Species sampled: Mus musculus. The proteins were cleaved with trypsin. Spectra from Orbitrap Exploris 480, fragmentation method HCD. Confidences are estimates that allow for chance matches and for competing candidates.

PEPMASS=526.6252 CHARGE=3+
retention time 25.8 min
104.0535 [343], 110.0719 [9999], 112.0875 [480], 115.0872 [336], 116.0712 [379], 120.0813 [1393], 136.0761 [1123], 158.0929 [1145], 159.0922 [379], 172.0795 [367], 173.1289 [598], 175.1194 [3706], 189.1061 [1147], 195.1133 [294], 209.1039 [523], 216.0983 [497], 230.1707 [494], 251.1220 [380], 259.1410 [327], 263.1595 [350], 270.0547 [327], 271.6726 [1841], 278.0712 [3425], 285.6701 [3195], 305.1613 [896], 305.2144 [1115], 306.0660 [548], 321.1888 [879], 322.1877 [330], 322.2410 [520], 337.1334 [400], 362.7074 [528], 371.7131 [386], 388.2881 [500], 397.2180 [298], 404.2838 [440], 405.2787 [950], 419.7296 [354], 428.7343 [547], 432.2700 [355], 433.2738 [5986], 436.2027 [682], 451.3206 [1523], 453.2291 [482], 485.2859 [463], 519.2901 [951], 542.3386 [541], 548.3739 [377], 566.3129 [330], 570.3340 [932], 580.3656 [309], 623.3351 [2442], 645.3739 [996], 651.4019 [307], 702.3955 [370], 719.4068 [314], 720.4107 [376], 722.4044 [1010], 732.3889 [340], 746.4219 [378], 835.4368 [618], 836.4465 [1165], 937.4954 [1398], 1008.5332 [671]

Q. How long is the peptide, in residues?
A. It has 11 residues.

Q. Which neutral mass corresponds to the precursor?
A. Result 1576.854 Da; calc: (m/z − 1.00728) × 3.

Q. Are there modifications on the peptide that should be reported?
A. Yes, report a TMTpro tag on the N-terminus.

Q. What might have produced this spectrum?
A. (tmtpro)-QHATNVGIMFR [very strong]

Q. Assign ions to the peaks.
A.
175.12	y1
322.19	y2
453.23	y3
566.31	y4
623.34	y5
722.40	y6
836.45	y7
937.50	y8
1008.53	y9
433.27	b1
570.33	b2
285.67	b2^2
321.19	b3^2
371.71	b4^2
428.73	b5^2
158.09	y1-NH3
305.16	y2-NH3
436.20	y3-NH3
362.71	b4-H2O^2
419.73	b5-H2O^2
405.28	a1
542.34	a2
209.10	internal HA
216.10	internal TN
104.05	immonium M
110.07	immonium H
112.09	immonium R-NH3
120.08	immonium F
305.21	whole tag

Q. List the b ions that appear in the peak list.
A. b1, b2, b3, b4 and b5.

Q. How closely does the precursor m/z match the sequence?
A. The calculated m/z equals 526.6229; accordingly, the error equals +4.4 ppm.

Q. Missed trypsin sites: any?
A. Missed cleavages: none.